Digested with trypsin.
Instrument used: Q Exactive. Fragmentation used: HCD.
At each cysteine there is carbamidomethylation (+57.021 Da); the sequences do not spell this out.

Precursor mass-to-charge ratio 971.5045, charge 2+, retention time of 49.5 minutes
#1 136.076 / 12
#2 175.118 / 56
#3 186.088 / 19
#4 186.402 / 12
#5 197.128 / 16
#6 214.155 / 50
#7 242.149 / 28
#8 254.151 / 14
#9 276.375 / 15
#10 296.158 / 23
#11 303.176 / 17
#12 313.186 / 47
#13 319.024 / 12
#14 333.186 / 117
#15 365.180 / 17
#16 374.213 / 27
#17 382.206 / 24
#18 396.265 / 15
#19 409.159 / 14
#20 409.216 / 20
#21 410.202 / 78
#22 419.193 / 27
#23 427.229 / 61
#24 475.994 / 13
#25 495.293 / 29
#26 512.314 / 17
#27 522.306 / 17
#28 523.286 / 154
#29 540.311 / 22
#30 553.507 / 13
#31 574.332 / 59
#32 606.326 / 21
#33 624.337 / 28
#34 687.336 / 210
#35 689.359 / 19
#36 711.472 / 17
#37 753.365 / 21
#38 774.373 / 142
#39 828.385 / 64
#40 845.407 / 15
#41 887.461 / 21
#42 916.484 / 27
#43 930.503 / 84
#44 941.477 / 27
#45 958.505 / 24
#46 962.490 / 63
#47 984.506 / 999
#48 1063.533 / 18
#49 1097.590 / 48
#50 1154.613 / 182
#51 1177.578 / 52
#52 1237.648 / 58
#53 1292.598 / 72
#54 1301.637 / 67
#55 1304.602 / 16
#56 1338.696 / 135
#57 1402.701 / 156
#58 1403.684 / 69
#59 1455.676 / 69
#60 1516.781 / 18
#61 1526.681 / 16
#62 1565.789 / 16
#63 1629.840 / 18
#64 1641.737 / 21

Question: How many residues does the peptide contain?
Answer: 19 residues.

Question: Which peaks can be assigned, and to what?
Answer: y10 (984.506), y7 (687.336), y12 (1154.613), y14 (1402.701), b5-NH3 (523.286), y8 (774.373), y14-CH4SO (1338.696), y3 (333.186), a9 (930.503), b4-NH3 (410.202), y13 (1301.637), b8-NH3 (828.385), parent-H2O 2+ (962.490), b4 (427.229), b12-H2O (1237.648), y1 (175.118), a2 (214.155), y11 (1097.590), b3 (313.186), b2 (242.149), b6-NH3 (624.337), b9-NH3 (941.477), internal ITM[Oxidation]G (419.193), b9 (958.505), b3-NH3 (296.158), b5 (540.311), y9 (887.461), b4-H2O (409.216), internal AN (186.088), y16 (1629.840), b5-H2O (522.306), a5 (512.314), b8 (845.407)

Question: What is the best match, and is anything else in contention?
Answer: QLANITM[Oxidation]GLPLSPAADSAR (99%)
Probable second peptide in the scan: TSIDAYDNFDNISLAQR/2 at m/z 971.96, with y2 (303.176), y3 (374.213), y5 (574.332), y8 (916.484), y12 (1455.676), y14 (1641.737)